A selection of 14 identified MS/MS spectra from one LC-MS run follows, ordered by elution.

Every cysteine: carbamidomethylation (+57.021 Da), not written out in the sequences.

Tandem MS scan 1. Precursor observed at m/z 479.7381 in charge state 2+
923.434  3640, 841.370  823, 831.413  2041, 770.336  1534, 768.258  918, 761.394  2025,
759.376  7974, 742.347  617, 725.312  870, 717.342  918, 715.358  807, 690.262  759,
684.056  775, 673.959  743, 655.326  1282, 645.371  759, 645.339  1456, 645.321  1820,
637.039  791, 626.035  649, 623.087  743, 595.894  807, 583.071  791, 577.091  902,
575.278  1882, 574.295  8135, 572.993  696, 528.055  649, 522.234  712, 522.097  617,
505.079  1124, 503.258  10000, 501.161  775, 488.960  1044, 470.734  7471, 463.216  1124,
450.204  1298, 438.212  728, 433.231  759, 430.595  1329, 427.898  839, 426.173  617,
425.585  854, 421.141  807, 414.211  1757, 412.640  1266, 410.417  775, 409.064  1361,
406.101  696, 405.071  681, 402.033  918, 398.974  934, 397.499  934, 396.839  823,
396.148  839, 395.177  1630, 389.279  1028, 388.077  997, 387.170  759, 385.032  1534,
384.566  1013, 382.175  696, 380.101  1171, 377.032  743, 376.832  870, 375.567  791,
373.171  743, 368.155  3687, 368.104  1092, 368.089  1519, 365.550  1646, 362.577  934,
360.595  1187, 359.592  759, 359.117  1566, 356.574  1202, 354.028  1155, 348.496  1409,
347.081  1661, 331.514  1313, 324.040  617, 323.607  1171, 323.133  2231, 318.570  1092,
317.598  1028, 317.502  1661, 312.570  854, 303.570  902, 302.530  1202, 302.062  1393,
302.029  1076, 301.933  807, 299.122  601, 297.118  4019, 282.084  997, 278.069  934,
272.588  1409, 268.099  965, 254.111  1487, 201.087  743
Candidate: QANAAAEGAR
ID confidence: strong, 90%
PTMs: none
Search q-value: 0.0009
Residues the ladder does not order: Q1-A2, A6-R10
Peak identities: 503.258 is y5 | 574.295 is y6 | 645.339 is y7 | 759.376 is y8 | 414.211 is y4-H2O | 742.347 is y8-NH3 | 297.118 is b3-NH3 | 368.155 is b4-NH3 | 438.212 is b5-H2O | 470.734 is precursor-H2O 2+

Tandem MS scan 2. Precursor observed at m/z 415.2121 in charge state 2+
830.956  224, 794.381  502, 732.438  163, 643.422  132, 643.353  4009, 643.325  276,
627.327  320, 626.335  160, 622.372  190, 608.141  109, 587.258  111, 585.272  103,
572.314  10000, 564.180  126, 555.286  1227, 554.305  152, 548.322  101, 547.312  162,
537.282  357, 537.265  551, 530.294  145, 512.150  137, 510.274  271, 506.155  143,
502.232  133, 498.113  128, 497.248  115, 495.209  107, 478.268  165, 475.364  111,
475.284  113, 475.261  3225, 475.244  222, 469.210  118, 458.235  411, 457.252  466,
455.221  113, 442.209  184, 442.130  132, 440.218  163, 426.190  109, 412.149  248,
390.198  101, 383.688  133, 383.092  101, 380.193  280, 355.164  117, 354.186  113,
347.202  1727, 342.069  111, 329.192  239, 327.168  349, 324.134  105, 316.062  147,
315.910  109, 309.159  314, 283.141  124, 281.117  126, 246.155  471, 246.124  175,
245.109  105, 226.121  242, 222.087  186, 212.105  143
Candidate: GEAPQTAR
ID confidence: very strong, 99%
PTMs: none
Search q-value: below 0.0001
Residues the ladder does not order: G1-E2, A7-R8
Peak identities: 246.155 is y2 | 347.202 is y3 | 475.261 is y4 | 572.314 is y5 | 643.353 is y6 | 355.164 is b4 | 329.192 is y3-H2O | 457.252 is y4-H2O | 458.235 is y4-NH3 | 554.305 is y5-H2O | 555.286 is y5-NH3 | 626.335 is y6-NH3 | 327.168 is a4

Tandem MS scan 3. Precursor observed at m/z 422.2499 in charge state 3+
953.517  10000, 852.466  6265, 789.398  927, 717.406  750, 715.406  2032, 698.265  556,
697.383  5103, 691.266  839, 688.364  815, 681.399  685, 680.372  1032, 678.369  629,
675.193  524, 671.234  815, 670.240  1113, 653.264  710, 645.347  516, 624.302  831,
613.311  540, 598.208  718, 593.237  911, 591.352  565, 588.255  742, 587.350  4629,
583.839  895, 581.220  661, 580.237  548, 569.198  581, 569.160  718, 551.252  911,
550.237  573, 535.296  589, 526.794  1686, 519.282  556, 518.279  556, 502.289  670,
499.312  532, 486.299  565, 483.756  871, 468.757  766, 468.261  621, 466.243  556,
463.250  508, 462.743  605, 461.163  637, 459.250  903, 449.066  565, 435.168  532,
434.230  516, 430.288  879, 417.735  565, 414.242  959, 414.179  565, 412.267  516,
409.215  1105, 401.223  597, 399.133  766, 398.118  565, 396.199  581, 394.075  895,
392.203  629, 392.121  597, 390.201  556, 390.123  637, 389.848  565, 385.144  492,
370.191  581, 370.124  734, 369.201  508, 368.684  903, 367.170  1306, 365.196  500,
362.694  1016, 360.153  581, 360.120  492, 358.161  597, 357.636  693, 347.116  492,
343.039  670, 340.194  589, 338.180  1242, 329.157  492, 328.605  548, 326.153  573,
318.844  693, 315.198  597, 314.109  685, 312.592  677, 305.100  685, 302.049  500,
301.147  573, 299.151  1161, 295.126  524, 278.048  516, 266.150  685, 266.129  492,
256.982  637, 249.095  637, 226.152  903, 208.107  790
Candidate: VLVTHQTGPKGK
ID confidence: very strong, 99%
PTMs: none
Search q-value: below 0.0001
Residues the ladder does not order: V1-L2, G8-K12
Peak identities: 486.299 is y5 | 587.350 is y6 | 715.406 is y7 | 852.466 is y8 | 953.517 is y9 | 526.794 is y10 2+ | 315.198 is y3-NH3 | 417.735 is y8-H2O 2+ | 468.261 is y9-H2O 2+ | 518.279 is y10-NH3 2+ | 338.180 is int VTH | 340.194 is int GPKG | 367.170 is int THQ

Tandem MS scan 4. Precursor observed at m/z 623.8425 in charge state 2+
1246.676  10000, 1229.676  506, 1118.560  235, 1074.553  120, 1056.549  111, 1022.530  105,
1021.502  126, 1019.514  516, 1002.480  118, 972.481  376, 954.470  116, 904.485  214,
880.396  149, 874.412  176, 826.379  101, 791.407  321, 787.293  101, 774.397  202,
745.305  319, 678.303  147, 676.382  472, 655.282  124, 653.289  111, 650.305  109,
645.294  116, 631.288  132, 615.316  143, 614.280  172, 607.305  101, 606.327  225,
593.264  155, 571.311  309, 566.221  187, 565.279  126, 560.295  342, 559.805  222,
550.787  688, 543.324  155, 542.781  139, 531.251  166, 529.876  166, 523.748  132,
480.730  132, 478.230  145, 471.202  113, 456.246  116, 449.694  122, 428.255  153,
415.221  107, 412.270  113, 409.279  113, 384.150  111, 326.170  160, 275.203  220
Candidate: KVDIDYTHKK
ID confidence: very strong, 99%
PTMs: none
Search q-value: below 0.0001
Residues the ladder does not order: Y6-T7
Peak identities: 275.203 is y2 | 412.270 is y3 | 676.382 is y5 | 791.407 is y6 | 904.485 is y7 | 1019.514 is y8 | 559.805 is y9 2+ | 571.311 is b5 | 972.481 is b8 | 550.787 is b9 2+ | 1002.480 is y8-NH3 | 326.170 is b3-NH3 | 954.470 is b8-H2O | 478.230 is b8-NH3 2+ | 1246.676 is precursor

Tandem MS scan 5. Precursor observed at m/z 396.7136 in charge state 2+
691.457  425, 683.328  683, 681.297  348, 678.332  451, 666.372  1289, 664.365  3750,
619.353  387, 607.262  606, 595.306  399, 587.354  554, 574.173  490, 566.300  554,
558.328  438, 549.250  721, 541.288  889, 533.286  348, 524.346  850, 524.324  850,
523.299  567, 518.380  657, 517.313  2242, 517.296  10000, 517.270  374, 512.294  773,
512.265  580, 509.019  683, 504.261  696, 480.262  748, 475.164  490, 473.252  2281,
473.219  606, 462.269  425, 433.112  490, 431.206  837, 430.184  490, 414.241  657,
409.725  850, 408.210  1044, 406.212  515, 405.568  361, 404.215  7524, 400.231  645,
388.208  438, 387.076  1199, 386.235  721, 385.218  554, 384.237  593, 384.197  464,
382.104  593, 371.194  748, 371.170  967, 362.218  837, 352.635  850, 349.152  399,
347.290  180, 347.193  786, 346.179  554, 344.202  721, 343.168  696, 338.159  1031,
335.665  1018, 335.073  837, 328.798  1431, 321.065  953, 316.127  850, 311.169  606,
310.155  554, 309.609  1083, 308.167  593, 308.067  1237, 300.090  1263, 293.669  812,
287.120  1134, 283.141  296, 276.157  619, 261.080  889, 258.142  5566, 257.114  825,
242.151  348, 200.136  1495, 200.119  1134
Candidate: GAFLGAEK
ID confidence: strong, 90%
PTMs: none
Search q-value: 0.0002
Residues the ladder does not order: G1-A2, E7-K8
Peak identities: 276.157 is y2 | 347.193 is y3 | 404.215 is y4 | 517.296 is y5 | 664.365 is y6 | 517.270 is b6 | 258.142 is y2-H2O | 388.208 is precursor-NH3 2+ | 242.151 is int LGA | 371.194 is int LGAE

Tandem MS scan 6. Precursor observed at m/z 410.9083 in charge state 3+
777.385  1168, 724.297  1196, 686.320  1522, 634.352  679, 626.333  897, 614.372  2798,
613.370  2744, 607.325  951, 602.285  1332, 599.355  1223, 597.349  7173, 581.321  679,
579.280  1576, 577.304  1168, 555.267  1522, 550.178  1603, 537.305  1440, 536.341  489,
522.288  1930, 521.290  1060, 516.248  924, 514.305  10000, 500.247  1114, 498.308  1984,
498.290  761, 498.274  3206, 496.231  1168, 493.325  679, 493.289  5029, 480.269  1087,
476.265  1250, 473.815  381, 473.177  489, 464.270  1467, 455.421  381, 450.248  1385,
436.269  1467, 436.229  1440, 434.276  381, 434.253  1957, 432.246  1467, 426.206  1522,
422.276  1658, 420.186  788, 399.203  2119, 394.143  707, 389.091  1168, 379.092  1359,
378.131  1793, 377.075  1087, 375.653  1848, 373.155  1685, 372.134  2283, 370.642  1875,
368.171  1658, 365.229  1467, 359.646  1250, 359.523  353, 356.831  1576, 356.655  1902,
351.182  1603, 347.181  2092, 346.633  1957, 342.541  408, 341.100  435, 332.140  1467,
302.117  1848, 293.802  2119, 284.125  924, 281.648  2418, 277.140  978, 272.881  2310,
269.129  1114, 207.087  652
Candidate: AHALAGIVVSHR
ID confidence: strong, 90%
PTMs: none
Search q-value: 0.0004
Residues the ladder does not order: A1-A5, S10-R12
Peak identities: 399.203 is y3 | 498.274 is y4 | 597.349 is y5 | 464.270 is b5 | 521.290 is b6 | 480.269 is y4-H2O | 436.269 is a5 | 493.289 is a6

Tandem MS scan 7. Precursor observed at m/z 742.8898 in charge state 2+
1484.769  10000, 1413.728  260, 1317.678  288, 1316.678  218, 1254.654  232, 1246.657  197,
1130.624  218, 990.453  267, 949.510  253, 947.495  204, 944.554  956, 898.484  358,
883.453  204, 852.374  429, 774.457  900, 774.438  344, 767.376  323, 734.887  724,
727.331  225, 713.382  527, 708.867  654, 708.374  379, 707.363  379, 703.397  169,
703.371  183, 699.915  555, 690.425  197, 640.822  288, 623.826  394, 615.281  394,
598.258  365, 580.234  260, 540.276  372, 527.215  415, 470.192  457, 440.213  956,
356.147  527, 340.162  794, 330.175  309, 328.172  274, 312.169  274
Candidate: APADGEGLSIDVKGR
ID confidence: strong, 90%
PTMs: none
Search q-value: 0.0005
Residues the ladder does not order: A3-D4, G5-E6, S9-R15
Peak identities: 774.438 is y7 | 944.554 is y9 | 1130.624 is y11 | 1316.678 is y13 | 1413.728 is y14 | 707.363 is y14 2+ | 598.258 is b7 | 580.234 is b7-H2O | 1484.769 is precursor | 1317.678 is y13 M+1

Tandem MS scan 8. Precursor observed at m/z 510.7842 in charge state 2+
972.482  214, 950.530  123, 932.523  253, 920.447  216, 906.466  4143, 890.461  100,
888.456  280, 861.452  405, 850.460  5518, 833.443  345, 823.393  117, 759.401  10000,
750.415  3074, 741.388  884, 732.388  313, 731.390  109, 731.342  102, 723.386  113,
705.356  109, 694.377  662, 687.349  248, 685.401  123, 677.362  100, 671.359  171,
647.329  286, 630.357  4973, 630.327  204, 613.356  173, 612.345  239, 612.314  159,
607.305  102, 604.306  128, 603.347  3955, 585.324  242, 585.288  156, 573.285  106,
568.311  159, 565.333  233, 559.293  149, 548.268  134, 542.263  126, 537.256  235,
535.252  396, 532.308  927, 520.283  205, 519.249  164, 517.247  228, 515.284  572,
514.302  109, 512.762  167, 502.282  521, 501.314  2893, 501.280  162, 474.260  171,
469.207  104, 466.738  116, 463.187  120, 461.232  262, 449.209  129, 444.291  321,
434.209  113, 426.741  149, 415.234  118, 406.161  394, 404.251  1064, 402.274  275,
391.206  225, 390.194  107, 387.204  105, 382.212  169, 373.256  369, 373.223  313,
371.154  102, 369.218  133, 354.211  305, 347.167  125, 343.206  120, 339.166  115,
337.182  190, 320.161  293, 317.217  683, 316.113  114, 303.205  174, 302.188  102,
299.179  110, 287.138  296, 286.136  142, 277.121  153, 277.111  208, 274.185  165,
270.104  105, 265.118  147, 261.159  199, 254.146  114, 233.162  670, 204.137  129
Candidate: LFEEGAVVR at M+1
ID confidence: strong, 90%
PTMs: none
Residues the ladder does not order: V8-R9
Peak identities: 274.185 is y2 | 373.256 is y3 | 444.291 is y4 | 501.314 is y5 | 630.357 is y6 | 759.401 is y7 | 906.466 is y8 | 261.159 is b2 | 519.249 is b4 | 612.345 is y6-H2O | 741.388 is y7-H2O | 888.456 is y8-H2O | 233.162 is a2 | 501.280 is precursor-H2O 2+ | 316.113 is int EEG | 406.161 is int FEE
Another precursor seems to contribute: AVTFAQSLGK [z=2] - 317.217 is y3 | 404.251 is y4 | 532.308 is y5 | 603.347 is y6 | 705.356 is b7 | 750.415 is y7 | 950.530 is y9

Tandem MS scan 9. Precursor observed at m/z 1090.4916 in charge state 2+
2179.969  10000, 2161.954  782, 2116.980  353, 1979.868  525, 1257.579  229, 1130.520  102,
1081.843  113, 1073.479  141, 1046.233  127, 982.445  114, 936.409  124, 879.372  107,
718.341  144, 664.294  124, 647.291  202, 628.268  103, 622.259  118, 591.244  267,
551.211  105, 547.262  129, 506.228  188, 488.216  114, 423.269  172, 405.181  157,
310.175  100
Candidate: LSGM(+15.99)TGTASTEAQEFDDIYK
ID confidence: strong, 90%
PTMs: oxidation on M4
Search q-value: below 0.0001
Residues the ladder does not order: L1-S2, G3-M4, G6-T7, A8-T10, E11-D17, Y19-K20
Peak identities: 310.175 is y2 | 423.269 is y3 | 1257.579 is y10 | 1979.868 is y18 | 405.181 is b4 | 506.228 is b5 | 664.294 is b7 | 488.216 is b5-H2O | 2179.969 is precursor

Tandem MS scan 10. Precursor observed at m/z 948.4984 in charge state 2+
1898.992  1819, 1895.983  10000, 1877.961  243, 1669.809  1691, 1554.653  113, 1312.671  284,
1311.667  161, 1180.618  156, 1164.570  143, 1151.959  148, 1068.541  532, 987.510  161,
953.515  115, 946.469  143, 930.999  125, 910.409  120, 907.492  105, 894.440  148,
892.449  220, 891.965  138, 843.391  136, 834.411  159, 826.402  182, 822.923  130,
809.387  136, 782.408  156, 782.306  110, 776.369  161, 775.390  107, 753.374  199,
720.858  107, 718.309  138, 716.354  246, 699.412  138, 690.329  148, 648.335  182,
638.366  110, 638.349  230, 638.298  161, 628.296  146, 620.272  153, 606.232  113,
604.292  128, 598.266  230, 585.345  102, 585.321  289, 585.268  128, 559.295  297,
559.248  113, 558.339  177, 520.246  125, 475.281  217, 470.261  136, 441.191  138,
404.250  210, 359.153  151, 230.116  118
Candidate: LITQEMLDAKDYAGISK
ID confidence: very strong, 99%
PTMs: none
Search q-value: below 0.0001
Residues the ladder does not order: T3-Q4, L7-K10, I15-K17
Peak identities: 404.250 is y4 | 475.281 is y5 | 638.349 is y6 | 753.374 is y7 | 1180.618 is y11 | 1311.667 is y12 | 720.858 is y13 2+ | 1669.809 is y15 | 891.965 is y16 2+ | 585.321 is b5 | 716.354 is b6 | 775.390 is b14 2+ | 776.369 is y14-NH3 2+ | 826.402 is y15-H2O 2+ | 822.923 is b15-H2O 2+ | 1895.983 is precursor

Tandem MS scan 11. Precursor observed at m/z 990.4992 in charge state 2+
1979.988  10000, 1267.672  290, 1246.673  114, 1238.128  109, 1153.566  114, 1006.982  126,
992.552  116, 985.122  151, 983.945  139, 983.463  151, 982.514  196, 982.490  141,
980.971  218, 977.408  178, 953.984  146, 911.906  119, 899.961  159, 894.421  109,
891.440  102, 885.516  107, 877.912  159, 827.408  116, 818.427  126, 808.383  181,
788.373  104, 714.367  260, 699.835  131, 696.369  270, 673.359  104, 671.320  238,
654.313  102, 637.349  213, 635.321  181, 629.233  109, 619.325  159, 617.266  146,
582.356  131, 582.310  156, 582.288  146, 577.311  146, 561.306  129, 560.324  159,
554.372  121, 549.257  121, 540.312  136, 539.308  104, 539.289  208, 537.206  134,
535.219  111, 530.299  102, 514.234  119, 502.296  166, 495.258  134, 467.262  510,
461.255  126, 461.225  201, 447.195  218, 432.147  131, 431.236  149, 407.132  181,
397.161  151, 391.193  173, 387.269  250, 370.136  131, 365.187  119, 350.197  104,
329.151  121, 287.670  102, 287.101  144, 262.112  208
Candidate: SFLFSMPVGGKDPDDVLR
ID confidence: strong, 90%
PTMs: none
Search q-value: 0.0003
Residues the ladder does not order: S1-F4, P7-D12, P13-D14, V16-R18
Peak identities: 387.269 is y3 | 502.296 is y4 | 714.367 is y6 | 1267.672 is y12 | 495.258 is b4 | 582.288 is b5 | 696.369 is y6-H2O | 1153.566 is y11-NH3 | 808.383 is y15-NH3 2+ | 891.440 is b8-H2O | 467.262 is a4 | 1979.988 is precursor

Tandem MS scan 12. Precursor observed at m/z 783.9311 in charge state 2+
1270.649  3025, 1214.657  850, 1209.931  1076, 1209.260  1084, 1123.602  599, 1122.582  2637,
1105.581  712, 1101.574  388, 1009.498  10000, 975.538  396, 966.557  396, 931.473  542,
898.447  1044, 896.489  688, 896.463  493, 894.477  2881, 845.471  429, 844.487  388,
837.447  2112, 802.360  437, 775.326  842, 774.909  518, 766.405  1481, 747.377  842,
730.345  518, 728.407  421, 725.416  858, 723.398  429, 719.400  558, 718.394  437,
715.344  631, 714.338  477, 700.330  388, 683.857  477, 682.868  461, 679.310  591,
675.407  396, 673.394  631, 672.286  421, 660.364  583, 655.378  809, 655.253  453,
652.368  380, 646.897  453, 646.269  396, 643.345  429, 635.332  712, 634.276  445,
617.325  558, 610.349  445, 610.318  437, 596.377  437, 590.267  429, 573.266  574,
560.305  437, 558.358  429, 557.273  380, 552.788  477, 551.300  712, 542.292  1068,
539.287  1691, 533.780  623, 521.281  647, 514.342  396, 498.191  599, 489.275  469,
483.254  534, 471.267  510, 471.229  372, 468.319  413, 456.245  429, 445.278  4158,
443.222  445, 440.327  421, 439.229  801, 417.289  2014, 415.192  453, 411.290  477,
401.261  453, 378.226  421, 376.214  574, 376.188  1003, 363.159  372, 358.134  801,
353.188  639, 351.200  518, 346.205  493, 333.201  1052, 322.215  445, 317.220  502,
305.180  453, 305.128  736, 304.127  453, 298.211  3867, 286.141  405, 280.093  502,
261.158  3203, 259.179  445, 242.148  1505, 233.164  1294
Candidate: LALFIDGANLYSAAK
ID confidence: very strong, 99%
PTMs: none
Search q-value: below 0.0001
Residues the ladder does not order: L1-L3, S12-K15
Peak identities: 376.214 is y4 | 539.287 is y5 | 652.368 is y6 | 766.405 is y7 | 837.447 is y8 | 894.477 is y9 | 1009.498 is y10 | 1122.582 is y11 | 635.332 is y12 2+ | 298.211 is b3 | 445.278 is b4 | 558.358 is b5 | 673.394 is b6 | 521.281 is y5-H2O | 439.229 is y9-NH3 2+ | 552.788 is y11-H2O 2+ | 682.868 is y13-H2O 2+ | 718.394 is y14-H2O 2+ | 655.378 is b6-H2O | 417.289 is a4 | 774.909 is precursor-H2O 2+ | 233.164 is int LF-CO | 261.158 is int LF | 286.141 is int IDG | 358.134 is int DGAN | 376.188 is int FID | 489.275 is int LFID

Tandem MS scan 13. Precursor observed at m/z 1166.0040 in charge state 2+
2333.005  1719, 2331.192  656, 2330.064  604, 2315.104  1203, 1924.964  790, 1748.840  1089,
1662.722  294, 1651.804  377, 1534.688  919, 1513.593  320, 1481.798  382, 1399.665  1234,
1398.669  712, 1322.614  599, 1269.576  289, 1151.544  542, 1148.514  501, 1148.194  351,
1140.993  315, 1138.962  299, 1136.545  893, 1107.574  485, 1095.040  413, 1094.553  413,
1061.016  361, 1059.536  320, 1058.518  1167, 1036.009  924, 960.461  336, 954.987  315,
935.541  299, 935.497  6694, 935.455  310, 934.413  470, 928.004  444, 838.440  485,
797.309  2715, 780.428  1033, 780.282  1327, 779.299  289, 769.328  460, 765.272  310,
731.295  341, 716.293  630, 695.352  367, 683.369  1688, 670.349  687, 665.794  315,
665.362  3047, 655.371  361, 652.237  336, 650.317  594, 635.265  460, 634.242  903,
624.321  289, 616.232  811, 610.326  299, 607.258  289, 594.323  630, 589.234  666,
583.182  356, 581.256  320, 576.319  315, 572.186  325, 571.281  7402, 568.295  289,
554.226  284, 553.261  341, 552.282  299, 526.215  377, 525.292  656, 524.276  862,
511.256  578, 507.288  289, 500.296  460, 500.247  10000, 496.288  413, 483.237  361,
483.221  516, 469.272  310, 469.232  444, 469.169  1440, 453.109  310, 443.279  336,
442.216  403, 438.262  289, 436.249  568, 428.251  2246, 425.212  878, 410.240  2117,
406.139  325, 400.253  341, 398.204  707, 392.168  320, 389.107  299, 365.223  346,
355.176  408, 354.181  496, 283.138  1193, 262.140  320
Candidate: ENQDFYPDWFNGPAPSFGDK
ID confidence: strong, 90%
PTMs: none
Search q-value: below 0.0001
Residues the ladder does not order: E1-F5, P7-D8, F10-G12, P13-A14, S16-G18, D19-K20
Peak identities: 262.140 is y2 | 553.261 is y5 | 650.317 is y6 | 1136.545 is y11 | 1322.614 is y12 | 1534.688 is y14 | 634.242 is b5 | 797.309 is b6 | 1513.593 is b12 | 469.169 is b4-H2O | 616.232 is b5-H2O | 779.299 is b6-H2O | 780.282 is b6-NH3

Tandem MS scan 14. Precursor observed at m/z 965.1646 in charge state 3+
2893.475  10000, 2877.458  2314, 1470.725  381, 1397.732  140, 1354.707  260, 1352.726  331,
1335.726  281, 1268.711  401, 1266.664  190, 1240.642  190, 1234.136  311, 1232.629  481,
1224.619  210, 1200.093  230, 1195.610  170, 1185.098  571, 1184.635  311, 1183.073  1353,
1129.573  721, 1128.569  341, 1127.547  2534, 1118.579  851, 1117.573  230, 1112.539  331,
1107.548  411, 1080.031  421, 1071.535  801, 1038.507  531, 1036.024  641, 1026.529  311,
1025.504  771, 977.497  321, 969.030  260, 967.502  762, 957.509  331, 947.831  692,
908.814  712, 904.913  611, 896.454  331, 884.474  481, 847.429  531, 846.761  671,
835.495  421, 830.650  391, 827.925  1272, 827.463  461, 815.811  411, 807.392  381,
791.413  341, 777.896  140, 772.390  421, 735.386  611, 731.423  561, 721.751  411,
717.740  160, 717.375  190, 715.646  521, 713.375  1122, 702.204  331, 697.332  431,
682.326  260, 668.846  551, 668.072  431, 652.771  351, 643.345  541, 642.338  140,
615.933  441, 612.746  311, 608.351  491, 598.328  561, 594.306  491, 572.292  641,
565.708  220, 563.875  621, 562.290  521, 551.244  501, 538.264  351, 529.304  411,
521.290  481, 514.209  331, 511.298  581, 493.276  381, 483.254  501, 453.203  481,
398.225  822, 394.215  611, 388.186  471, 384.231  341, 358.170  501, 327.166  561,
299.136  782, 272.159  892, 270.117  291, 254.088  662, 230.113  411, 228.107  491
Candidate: LGSTAVSITHDLASAQTIGDEIAMLHGGK
ID confidence: strong, 90%
PTMs: none
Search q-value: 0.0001
Residues the ladder does not order: L1-A5, S7-H10, D11-L12, S14-A15, Q16-T17, G19-I22, L25-K29
Peak identities: 511.298 is y5 | 642.338 is y6 | 713.375 is y7 | 1127.547 is y11 | 1240.642 is y12 | 735.386 is y14 2+ | 1183.073 is y23 2+ | 1232.629 is y24 2+ | 529.304 is b6 | 967.502 is b10 | 1195.610 is b12 | 598.328 is b12 2+ | 1266.664 is b13 | 1025.504 is b21-H2O 2+ | 1117.573 is b23-H2O 2+ | 2893.475 is precursor

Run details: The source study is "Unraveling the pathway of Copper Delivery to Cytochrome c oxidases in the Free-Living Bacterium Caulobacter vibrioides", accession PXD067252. Organism of origin: Caulobacter vibrioides NA1000. Recorded for this sample: strain: NA1000; material: whole cells. Digestion was done with trypsin. Instrument: timsTOF Pro.